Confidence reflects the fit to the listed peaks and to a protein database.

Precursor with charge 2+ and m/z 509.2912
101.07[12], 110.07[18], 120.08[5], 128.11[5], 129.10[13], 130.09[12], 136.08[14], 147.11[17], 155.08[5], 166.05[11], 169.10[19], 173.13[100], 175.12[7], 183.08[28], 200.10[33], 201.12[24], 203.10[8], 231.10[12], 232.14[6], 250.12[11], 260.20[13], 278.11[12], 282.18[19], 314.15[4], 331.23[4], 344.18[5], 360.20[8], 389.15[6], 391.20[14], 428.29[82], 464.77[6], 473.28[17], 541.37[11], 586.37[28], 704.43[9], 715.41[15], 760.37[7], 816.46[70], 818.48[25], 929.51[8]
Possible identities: {"AQNYLPAIK": 0.99}
Modifications: none
Theoretical neutral mass: 1016.5655 Da
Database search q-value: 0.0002
Observed mass: 1016.568 Da
Peptide ends: one end was not made by the enzyme
Order taken from the database: A1-Q2
Fragment ions: y1 = 147.11 | y2 = 260.20 | y3 = 331.23 | y4 = 428.29 | y5 = 541.37 | y6 = 704.43 | y7 = 818.48 | b2 = 200.10 | b3 = 314.15 | y1-H2O = 129.10 | y1-NH3 = 130.09 | y8-NH3 = 929.51 | b2-NH3 = 183.08 | int(LPA) = 282.18 | int(NYL) = 391.20 | Imm-Q = 101.07 | Imm-Y = 136.08

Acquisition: Protein digestion was performed with trypsin. The fragments were produced by HCD.